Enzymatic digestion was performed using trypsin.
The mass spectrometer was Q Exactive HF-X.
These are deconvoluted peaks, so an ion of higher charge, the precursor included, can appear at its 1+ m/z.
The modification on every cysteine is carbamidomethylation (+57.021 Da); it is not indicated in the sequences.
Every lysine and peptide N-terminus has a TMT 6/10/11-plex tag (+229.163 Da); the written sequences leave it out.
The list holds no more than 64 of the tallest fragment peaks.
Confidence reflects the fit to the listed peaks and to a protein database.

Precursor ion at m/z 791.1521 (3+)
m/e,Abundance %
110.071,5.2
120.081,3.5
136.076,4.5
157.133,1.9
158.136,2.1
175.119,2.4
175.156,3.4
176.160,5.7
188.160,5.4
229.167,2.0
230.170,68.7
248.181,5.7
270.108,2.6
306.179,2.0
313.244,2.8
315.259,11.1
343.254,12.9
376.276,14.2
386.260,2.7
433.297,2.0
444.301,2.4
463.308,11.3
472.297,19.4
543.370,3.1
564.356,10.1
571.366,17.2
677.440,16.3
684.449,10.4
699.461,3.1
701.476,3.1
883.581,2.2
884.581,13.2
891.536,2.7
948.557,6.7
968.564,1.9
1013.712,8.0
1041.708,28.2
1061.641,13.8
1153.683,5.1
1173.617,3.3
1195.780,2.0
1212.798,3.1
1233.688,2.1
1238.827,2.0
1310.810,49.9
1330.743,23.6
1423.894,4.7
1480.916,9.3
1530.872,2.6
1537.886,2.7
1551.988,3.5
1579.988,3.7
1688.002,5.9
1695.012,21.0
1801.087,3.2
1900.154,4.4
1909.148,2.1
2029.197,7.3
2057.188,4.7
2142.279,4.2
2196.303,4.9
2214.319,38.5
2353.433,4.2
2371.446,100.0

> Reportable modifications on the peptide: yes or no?
No modifications to list.

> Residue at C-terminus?
Lysine (K)

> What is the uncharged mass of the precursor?
The value is 2370.434 Da, the product of (m/z − 1.00728) and 3.

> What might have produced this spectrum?
IEVIKPGDLGVDLTSK
Estimated probability: 0.99
Competing matches: none

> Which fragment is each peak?
376.276 is y1+; 463.308 is y2+; 564.356 is y3+; 677.440 is y4+; 891.536 is y6+; 948.557 is y7+; 1061.641 is y8+; 1233.688 is y10+; 1330.743 is y11+; 1688.002 is y12+; 1801.087 is y13+; 1900.154 is y14+; 2029.197 is y15+; 343.254 is b1+; 472.297 is b2+; 571.366 is b3+; 684.449 is b4+; 1041.708 is b5+; 1195.780 is b7+; 1310.810 is b8+; 1423.894 is b9+; 1480.916 is b10+; 1579.988 is b11+; 1695.012 is b12+; 1909.148 is b14+; 315.259 is a1+; 444.301 is a2+; 543.370 is a3+; 1013.712 is a5+; 1551.988 is a11+; 2371.446 is parent+; 270.108 is int. PGD; 699.461 is int. EVIK; 230.170 is tag ion

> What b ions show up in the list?
b1, b2, b3, b4, b5, b7, b8, b9, b10, b11, b12 and b14.

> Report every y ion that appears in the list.
y1, y2, y3, y4, y6, y7, y8, y10, y11, y12, y13, y14 and y15.

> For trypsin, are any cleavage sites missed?
None present.